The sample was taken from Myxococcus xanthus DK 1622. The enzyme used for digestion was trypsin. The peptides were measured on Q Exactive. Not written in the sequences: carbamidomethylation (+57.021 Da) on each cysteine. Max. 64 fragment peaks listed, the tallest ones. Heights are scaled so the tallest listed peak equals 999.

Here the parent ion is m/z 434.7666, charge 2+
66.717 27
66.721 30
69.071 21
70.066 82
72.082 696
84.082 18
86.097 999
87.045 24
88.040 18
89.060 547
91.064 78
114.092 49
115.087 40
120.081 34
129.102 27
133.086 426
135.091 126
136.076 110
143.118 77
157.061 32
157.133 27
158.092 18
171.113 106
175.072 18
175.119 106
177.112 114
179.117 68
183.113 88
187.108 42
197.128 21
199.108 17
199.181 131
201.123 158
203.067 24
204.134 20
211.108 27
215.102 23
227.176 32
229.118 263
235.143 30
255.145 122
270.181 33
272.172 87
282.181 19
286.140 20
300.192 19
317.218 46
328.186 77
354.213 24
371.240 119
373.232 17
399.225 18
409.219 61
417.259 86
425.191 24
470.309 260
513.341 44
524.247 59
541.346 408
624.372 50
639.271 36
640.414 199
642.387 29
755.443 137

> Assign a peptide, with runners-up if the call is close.
LDVAVVPR - very high

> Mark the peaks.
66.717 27 unassigned
66.721 30 unassigned
69.071 21 unassigned
70.066 82 imm(P)
72.082 696 imm(V)
84.082 18 unassigned
86.097 999 imm(L/I)
87.045 24 unassigned
88.040 18 imm(D)
89.060 547 unassigned
91.064 78 unassigned
114.092 49 unassigned
115.087 40 unassigned
120.081 34 unassigned
129.102 27 unassigned
133.086 426 unassigned
135.091 126 unassigned
136.076 110 unassigned
143.118 77 int. VA-CO
157.061 32 unassigned
157.133 27 unassigned
158.092 18 y_1-NH3
171.113 106 int. VA
175.072 18 unassigned
175.119 106 y_1
177.112 114 unassigned
179.117 68 unassigned
183.113 88 unassigned
187.108 42 int. DV-CO
197.128 21 int. VP
199.108 17 unassigned
199.181 131 unassigned
201.123 158 a_2
203.067 24 unassigned
204.134 20 unassigned
211.108 27 b_2-H2O
215.102 23 int. DV
227.176 32 unassigned
229.118 263 b_2
235.143 30 unassigned
255.145 122 y_2-NH3
270.181 33 int. VAV
272.172 87 y_2
282.181 19 unassigned
286.140 20 int. DVA
300.192 19 a_3
317.218 46 unassigned
328.186 77 b_3
354.213 24 y_3-NH3
371.240 119 y_3
373.232 17 unassigned
399.225 18 b_4
409.219 61 unassigned
417.259 86 unassigned
425.191 24 unassigned
470.309 260 y_4
513.341 44 unassigned
524.247 59 unassigned
541.346 408 y_5
624.372 50 unassigned
639.271 36 unassigned
640.414 199 y_6
642.387 29 unassigned
755.443 137 y_7

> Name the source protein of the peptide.
Aminopeptidase (MXAN_1197, Q1DD17), residues 288 to 295.

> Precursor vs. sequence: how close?
The theoretical value, m/z 434.7662, yields a relative error of +1.0 ppm.

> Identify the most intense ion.
Ion imm(L/I) is the peak at m/z 86.097: the immonium ion of leucine or isoleucine.